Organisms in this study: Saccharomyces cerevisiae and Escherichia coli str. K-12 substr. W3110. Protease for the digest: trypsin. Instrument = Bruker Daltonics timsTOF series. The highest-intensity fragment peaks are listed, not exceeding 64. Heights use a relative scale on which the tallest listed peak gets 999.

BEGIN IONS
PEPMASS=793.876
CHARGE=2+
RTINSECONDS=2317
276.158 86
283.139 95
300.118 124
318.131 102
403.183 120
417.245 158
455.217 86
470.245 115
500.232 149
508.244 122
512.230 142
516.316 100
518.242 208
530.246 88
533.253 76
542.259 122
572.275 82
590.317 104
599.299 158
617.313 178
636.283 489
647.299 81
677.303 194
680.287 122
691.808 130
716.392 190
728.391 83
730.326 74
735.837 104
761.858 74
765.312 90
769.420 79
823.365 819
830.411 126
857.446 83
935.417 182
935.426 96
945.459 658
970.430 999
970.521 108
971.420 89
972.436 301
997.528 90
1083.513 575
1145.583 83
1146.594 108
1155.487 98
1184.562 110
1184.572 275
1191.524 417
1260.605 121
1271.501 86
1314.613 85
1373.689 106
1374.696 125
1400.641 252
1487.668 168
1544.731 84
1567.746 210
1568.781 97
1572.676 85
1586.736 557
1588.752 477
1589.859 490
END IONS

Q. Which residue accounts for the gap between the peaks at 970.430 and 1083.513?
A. Measured gap 113.083 versus residue mass 113.084: a match to leucine or isoleucine (L/I).

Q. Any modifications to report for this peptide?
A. Negative.

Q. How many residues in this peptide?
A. Number of residues: 13.

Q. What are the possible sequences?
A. VSSETLFWETMEK
Confidence: confident

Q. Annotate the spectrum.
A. 276.158: y2, 300.118: int(SET-H2O), 318.131: int(SET), 403.183: b4, 508.244: y4, 533.253: y8-H2O(2+), 542.259: y8(2+), 599.299: b6-H2O, 617.313: b6, 691.808: y11-H2O(2+), 823.365: y6, 970.430: y7, 1083.513: y8, 1184.562: y9, 1400.641: y11, 1487.668: y12, 1586.736: parent

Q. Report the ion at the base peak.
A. The ion observed at m/z 970.430 is y7. It represents the last 7 residues (FWETMEK), charge 1+.

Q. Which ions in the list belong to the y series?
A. y2, y4, y6, y7, y8, y9, y11 and y12.

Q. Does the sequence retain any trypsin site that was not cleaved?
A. No missed sites.